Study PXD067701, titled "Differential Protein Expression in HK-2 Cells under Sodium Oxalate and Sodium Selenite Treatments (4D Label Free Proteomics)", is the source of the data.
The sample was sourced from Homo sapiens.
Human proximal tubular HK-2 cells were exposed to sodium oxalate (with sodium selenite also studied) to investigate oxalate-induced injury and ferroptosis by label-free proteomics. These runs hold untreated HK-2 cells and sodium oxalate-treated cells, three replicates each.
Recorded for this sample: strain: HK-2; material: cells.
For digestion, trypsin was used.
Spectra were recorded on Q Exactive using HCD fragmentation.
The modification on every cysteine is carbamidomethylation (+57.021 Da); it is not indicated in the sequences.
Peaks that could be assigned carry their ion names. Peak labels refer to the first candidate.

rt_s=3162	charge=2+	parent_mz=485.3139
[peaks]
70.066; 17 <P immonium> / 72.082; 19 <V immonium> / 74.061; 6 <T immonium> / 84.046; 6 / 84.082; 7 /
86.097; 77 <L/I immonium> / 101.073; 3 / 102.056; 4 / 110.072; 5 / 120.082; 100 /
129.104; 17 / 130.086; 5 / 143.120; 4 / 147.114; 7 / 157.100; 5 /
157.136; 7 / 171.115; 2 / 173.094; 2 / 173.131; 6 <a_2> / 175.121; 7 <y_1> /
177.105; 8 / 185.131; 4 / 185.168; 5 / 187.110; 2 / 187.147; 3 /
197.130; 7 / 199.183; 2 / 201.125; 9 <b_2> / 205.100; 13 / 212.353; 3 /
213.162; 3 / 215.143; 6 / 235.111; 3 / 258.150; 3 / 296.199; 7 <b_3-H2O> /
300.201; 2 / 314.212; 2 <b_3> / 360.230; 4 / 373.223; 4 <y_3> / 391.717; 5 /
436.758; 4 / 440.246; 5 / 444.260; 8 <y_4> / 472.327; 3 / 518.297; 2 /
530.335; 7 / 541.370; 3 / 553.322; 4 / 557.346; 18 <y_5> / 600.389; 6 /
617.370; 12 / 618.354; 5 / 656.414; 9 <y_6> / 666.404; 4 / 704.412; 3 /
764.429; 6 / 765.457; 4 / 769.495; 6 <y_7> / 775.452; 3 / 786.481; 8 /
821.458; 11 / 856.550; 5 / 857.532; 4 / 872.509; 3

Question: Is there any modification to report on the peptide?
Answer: No.

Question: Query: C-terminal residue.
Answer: R, arginine.

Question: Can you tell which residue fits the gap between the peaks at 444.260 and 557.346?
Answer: The difference is 113.086, which corresponds to leucine or isoleucine (L/I), residue mass 113.084.

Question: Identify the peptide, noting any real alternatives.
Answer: ISLVLAPTR
Chance of being right: 99%

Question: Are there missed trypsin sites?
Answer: None were missed.

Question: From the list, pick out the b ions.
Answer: b2 and b3.

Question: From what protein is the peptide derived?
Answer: ATP-dependent RNA helicase DDX3X (DDX3X, O00571), residues 268 to 276; number of other genes with the same peptide: 1.

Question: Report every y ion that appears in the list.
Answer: y1, y3, y4, y5, y6 and y7.